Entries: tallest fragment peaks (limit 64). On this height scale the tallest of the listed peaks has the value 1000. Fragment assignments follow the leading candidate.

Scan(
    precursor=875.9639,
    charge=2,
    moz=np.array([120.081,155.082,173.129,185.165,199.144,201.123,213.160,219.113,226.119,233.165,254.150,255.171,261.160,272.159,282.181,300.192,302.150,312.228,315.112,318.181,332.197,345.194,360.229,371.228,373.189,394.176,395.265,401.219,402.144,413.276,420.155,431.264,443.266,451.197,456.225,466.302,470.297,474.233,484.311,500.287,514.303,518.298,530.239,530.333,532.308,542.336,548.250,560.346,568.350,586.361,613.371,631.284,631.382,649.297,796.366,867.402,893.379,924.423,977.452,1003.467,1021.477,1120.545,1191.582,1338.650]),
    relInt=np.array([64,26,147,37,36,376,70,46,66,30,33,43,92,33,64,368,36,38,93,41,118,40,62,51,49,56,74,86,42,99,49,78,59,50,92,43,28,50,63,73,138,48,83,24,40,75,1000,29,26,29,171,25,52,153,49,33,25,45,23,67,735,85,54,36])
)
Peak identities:
394.18 → y3 +C(cam)SK
451.20 → y4 +G
548.25 → y5 +P
649.30 → y6 +T
796.37 → y7 +F
867.40 → y8 +A
924.42 → y9 +G
1021.48 → y10 +P
1120.55 → y11 +V
1191.58 → y12 +A
1338.65 → y13 +F
201.12 → b2 +TV
300.19 → b3 +V
413.28 → b4 +L
560.35 → b5 +F
631.38 → b6 +A
530.24 → y5-H2O
631.28 → y6-H2O
1003.47 → y10-H2O
282.18 → b3-H2O
395.27 → b4-H2O
542.34 → b5-H2O
613.37 → b6-H2O
173.13 → a2
155.08 → int(PG)
185.17 → int(VL-CO)
199.14 → int(VV)
213.16 → int(VL)
219.11 → int(FA)
226.12 → int(PGA)
233.17 → int(LF-CO)
254.15 → int(VPG)
261.16 → int(LF)
312.23 → int(VVL)
315.11 → int(PGC(cam))
318.18 → int(FAV)
332.20 → int(LFA)
360.23 → int(VLF)
373.19 → int(PGAF)
402.14 → int(PGC(cam)S)
431.26 → int(VLFA)
474.23 → int(PGAFT)
120.08 → imm F
Call: TVVLFAVPGAFTPGC(cam)SK
Estimated confidence: almost certain
Mods: carbamidomethylation on C15 | Molecular formula: C81H127N19O22S | Calculated monoisotopic mass: 1749.9124 Da | Share of listed intensity explained: 83% | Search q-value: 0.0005 | Protein: Peroxiredoxin-5 (LOC118264970, A0A2H1VLR7) | Residues: 64-80 | Organism: Spodoptera frugiperda | Measured neutral mass: 1749.913 Da

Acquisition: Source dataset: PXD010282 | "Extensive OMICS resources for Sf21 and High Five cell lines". Species listed for the study: Spodoptera frugiperda and Trichoplusia ni. Sample details: strain: Sf21; material: cells; extract: tryptic peptides, high pH reversed-phase prefractionated; method: MaxQuant Andromeda peak list, HCD FTMS. Protease used: trypsin. Fragments with a clear isotope pattern were recalculated as singly charged ions.